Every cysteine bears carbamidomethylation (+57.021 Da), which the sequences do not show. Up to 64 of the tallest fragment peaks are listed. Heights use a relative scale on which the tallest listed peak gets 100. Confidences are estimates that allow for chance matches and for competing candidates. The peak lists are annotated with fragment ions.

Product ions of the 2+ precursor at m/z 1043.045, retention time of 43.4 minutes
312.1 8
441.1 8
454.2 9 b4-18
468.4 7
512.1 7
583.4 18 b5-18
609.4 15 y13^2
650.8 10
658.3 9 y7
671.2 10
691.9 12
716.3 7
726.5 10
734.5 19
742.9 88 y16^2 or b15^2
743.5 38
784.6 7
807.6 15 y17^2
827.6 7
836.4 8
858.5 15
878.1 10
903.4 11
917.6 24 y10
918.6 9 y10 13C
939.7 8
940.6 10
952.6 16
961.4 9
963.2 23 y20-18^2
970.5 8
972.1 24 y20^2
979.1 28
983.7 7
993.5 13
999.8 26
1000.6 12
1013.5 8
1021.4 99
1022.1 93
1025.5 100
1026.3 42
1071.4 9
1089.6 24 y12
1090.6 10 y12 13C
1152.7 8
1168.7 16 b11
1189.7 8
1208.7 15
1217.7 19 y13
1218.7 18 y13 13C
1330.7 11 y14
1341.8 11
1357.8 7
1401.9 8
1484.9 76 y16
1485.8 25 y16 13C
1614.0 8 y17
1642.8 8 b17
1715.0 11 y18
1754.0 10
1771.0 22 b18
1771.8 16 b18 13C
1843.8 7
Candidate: (carb)-VVETEPGIKGDTASGGTKPAK
Reliability: moderate

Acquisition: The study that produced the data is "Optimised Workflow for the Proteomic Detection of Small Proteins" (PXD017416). The sample derives from Bacillus subtilis subsp. subtilis str. 168. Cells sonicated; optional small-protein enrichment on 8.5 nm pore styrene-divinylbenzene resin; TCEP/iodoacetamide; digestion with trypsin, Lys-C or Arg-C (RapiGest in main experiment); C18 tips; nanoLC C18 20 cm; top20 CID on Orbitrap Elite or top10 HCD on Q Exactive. Digestion: trypsin. The data were collected using CID fragmentation. Fragment tolerance: 0.5 m/z.